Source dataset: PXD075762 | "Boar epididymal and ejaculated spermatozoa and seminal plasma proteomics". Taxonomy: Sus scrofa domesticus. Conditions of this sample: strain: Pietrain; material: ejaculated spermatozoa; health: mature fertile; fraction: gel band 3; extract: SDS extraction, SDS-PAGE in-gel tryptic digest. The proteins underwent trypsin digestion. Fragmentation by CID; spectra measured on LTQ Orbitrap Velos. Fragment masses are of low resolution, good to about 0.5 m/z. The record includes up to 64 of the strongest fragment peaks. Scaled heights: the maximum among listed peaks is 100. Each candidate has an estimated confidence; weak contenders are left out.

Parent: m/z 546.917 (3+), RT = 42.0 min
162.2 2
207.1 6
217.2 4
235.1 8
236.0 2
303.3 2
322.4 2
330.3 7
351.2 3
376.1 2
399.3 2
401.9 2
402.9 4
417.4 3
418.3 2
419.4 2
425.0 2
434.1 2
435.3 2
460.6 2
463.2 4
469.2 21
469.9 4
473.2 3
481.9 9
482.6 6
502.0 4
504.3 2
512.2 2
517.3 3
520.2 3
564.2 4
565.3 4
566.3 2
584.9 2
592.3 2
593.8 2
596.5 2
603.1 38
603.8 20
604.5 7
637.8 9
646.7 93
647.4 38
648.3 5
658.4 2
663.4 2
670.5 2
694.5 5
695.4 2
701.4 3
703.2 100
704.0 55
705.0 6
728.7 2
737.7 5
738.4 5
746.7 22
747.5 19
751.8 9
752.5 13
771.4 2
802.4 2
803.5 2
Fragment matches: {"303.3": "y3", "564.2": "y5", "701.4": "y6", "802.4": "y7", "481.9": "y8++", "603.1": "y10++", "646.7": "y11++", "703.2": "y12++", "469.2": "y12+++", "746.7": "y13++", "235.1": "b2", "207.1": "a2", "637.8": "y11-NH3++ or y11-H2O++"}
Plausible peptides:
1. FSLSLEC(+57.02)THC(+57.02)TAGR [0.99]
Modified residues: carbamidomethylation on C7 and carbamidomethylation on C10
Chemical formula: C67H107N21O23S2
Calculated mass: 1637.7290 Da
Cleavages seen: 9 of 13
Observed mass: 1637.729 Da